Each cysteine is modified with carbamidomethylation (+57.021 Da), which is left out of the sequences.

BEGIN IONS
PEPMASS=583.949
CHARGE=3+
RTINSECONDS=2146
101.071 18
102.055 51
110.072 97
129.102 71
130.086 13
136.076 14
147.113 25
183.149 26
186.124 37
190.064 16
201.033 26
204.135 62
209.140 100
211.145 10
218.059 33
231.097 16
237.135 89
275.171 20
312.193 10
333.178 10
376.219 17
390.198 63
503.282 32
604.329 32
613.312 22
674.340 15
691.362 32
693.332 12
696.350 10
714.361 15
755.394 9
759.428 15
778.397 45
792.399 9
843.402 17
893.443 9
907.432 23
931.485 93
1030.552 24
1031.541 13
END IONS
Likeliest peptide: GCGKPITEESSTLGEGK
Match confidence: 0.99
Runners-up: n/a
Mods: only the fixed ones | Monoisotopic mass: 1748.8251 Da | Intensity explained: 51% | Bonds covered: 13 of 16 | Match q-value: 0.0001 | Protein: Neural cell adhesion molecule L1-like protein (CHL1, A0A5F8AAL0) | Protein positions: 1016-1032
Fragment ions: {"102.06": "Imm-E", "129.10": "y1-H2O+", "130.09": "y1-NH3+", "147.11": "y1+", "186.12": "y2-H2O+", "190.06": "a2+", "204.14": "y2+", "218.06": "b2+", "312.19": "internal PIT", "333.18": "y3+", "390.20": "y4+", "503.28": "y5+", "604.33": "y6+", "613.31": "b6+", "674.34": "y13++", "691.36": "y7+", "696.35": "b7-H2O+", "714.36": "b7+", "778.40": "y8+", "843.40": "b8+", "907.43": "y9+"}
Looks chimeric with: HVGDLGNVTAGK [z=2] - b2+ 237.14, y3+ 275.17, y4+ 376.22, b7+ 693.33, b8+ 792.40, b9+ 893.44, y10+ 931.49, y11+ 1030.55

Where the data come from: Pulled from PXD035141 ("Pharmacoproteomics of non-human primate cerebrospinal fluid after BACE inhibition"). Sample: Macaca mulatta. Sample conditions: material: cerebrospinal fluid. The digestion used trypsin. Fragmentation: HCD; instrument: Q Exactive.